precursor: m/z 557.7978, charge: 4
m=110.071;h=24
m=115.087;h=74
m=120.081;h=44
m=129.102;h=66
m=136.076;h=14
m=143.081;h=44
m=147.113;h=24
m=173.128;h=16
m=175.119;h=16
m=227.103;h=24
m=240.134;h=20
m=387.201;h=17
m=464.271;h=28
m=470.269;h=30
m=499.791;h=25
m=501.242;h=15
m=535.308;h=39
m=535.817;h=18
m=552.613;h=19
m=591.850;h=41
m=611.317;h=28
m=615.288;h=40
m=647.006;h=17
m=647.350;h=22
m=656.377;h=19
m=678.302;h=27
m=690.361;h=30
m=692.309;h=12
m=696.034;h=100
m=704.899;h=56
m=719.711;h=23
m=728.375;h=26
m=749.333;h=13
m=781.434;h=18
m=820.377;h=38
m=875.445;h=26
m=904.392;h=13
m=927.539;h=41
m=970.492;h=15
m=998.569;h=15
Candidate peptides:
1. AAFDRMQPELAAPVRDGQKK [99%]
Calculated mass: 2227.1532 Da; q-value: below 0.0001; Species: Akkermansia muciniphila; Order taken from the database: D4-Q7, P13-K19
Marked peaks:
mz,ion
115.09,a2
120.08,immonium F
129.10,y1-H2O
143.08,b2
147.11,y1
227.10,internal PE
240.13,internal AAP
464.27,y8++
470.27,y13+++
499.79,y9++
535.31,y10++
591.85,y11++
647.01,y17+++
656.38,y12++
696.03,y18+++
704.90,y13++
719.71,y19+++
820.38,b7
927.54,y8
998.57,y9

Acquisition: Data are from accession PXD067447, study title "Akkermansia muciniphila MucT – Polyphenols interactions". The sample was taken from Akkermansia muciniphila ATCC BAA-835. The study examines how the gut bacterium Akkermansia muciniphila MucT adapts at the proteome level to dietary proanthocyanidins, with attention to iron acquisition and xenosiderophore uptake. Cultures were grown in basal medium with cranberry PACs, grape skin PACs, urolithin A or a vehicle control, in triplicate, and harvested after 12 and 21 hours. Recorded for this sample: strain: MucT (ATCC BAA-835); material: cells; medium: basal medium; treatment: vehicle control; time: 12 h. The protease used was trypsin. Fragmentation was carried out by HCD, with Orbitrap Exploris 480 as the instrument.